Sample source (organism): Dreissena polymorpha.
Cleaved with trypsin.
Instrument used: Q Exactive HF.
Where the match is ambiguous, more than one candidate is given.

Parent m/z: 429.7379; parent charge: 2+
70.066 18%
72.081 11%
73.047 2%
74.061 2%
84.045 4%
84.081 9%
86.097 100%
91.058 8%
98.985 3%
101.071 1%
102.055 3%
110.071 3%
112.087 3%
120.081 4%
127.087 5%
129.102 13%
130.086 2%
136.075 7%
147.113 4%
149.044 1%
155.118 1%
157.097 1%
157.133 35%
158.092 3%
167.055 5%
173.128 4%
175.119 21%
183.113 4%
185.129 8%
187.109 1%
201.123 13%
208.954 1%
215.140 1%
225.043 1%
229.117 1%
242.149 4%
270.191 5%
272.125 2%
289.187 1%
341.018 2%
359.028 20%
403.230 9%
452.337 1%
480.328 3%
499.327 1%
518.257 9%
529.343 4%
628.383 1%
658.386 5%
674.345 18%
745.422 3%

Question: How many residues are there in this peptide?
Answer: 8 amino acid residues.

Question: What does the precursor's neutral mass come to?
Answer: With 1.00728 as the proton mass, (m/z − 1.00728) × 2 = 857.461 Da.

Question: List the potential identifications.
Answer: ALGVDIDR (prob. 0.98)

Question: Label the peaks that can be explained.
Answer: 72.081: imm. V | 86.097: imm. L/I | 112.087: imm. R-NH3 | 129.102: internal-GV-CO | 157.097: internal-GV | 157.133: a2 | 158.092: y1-NH3 | 175.119: y1 | 185.129: b2 | 201.123: internal-DI-CO | 229.117: internal-DI | 242.149: b3 | 272.125: internal-GVD | 403.230: y3 | 518.257: y4 | 674.345: y6